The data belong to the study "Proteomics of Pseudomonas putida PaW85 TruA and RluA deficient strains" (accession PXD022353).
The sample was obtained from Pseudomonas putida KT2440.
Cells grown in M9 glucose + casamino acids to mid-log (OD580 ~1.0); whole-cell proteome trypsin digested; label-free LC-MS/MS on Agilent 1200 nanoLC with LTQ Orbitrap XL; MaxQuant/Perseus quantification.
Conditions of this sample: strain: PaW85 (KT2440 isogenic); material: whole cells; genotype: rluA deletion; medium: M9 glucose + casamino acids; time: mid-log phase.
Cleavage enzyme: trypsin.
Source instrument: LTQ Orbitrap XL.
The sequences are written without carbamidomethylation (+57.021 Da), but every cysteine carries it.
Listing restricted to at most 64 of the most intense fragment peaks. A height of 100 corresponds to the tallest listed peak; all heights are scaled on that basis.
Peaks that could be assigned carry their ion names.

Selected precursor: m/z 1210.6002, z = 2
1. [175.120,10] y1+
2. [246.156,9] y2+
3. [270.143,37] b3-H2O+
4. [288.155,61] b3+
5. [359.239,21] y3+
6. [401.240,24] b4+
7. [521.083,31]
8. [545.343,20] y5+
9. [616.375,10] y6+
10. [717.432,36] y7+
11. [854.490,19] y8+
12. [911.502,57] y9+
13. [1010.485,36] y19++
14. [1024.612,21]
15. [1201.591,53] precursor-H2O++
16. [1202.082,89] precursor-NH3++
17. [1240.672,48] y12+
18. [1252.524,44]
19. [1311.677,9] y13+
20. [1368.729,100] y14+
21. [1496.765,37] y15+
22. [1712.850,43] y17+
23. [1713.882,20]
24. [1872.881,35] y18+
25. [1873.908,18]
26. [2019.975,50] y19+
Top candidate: SSIIFCSEQGASELGHTASVLAR, probability 0.99
PTMs: only the fixed ones; Share of listed intensity explained: 86%; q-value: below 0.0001; Protein: Histidinol dehydrogenase (hisD, P59400); Protein positions: 397-419; Precursor neutral mass: 2419.186 Da